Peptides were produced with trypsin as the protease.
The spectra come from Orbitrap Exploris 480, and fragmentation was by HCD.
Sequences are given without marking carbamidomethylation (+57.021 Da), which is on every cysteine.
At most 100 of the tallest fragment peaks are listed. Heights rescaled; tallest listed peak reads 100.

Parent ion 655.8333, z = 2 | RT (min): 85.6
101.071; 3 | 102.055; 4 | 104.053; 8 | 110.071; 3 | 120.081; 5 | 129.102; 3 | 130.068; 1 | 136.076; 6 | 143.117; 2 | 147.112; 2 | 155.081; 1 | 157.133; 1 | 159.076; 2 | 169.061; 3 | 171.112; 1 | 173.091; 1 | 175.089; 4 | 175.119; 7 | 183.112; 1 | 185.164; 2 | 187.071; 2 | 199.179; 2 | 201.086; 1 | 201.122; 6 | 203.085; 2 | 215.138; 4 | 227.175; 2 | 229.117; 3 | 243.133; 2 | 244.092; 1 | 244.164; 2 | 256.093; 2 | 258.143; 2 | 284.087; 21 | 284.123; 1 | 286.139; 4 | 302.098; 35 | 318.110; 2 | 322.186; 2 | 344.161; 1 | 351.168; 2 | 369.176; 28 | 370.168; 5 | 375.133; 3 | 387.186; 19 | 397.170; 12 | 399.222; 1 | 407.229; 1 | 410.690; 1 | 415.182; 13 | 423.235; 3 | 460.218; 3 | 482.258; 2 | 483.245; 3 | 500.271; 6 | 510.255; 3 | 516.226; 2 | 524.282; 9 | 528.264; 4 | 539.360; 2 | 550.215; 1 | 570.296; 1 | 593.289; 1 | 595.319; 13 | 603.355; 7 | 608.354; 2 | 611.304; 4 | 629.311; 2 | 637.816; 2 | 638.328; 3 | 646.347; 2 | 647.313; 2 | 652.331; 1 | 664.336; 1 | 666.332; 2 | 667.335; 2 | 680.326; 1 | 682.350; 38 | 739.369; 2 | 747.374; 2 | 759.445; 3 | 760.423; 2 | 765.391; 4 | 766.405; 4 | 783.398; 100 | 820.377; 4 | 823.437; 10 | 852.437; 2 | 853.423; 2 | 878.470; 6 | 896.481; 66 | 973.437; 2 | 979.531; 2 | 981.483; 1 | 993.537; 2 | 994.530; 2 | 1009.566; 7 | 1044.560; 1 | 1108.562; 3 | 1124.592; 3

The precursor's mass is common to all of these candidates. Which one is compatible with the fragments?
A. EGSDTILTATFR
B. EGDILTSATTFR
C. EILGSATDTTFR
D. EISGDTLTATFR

EGDILTSATTFR, choice B.

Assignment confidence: 99%
Ions assigned:
175.119,y1
322.186,y2
423.235,y3
524.282,y4
595.319,y5
682.350,y6
783.398,y7
896.481,y8
1009.566,y9
1124.592,y10
187.071,b2
302.098,b3
415.182,b4
528.264,b5
629.311,b6
664.336,y6-H2O
765.391,y7-H2O
878.470,y8-H2O
169.061,b2-H2O
284.087,b3-H2O
397.170,b4-H2O
510.255,b5-H2O
611.304,b6-H2O
102.055,a1
159.076,a2
387.186,a4
500.271,a5
647.313,precursor-NH3 2+
155.081,int AT-H2O
173.091,int AT
199.179,int IL-CO
201.122,int DI-CO
215.138,int LT
227.175,int IL
229.117,int DI
286.139,int GDI
399.222,int GDIL
120.081,imm F